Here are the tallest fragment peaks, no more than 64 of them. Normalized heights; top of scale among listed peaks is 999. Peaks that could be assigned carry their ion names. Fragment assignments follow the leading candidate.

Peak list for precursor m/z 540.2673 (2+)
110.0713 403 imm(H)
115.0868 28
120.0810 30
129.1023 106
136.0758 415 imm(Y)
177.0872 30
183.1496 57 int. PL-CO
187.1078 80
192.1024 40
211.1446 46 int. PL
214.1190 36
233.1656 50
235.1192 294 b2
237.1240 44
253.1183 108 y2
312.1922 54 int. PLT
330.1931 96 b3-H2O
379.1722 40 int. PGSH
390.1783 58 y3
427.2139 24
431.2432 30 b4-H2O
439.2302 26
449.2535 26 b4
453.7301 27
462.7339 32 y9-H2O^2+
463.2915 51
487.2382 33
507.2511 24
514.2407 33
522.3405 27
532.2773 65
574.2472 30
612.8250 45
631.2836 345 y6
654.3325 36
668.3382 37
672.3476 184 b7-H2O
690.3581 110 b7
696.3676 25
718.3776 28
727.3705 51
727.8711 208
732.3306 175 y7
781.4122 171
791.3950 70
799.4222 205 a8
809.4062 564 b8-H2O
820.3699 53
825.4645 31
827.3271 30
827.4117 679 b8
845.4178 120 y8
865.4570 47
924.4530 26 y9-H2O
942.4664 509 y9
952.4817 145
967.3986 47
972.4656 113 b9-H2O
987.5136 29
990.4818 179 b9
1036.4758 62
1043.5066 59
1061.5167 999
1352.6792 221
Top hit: HPLTPGSHYA 99%
Theoretical neutral mass: 1078.5196 Da
Precursor mass error: +0.4 ppm
Share of listed intensity explained: 61%
Bond coverage: 7 of 9
From protein: Calcium release-activated calcium channel protein 1 (ORAI1, Q96D31)
Measured neutral mass: 1078.520 Da

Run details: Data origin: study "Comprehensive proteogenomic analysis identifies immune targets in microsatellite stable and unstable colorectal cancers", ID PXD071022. Taxon: Homo sapiens. The sample: material: primary tumor tissue (colon); clinical group: colorectal adenocarcinoma; extract: HLA class I peptides (W6/32 immunoprecipitation). The peptides were analyzed without enzymatic digestion. Mass spectrometer used: Orbitrap Ascend.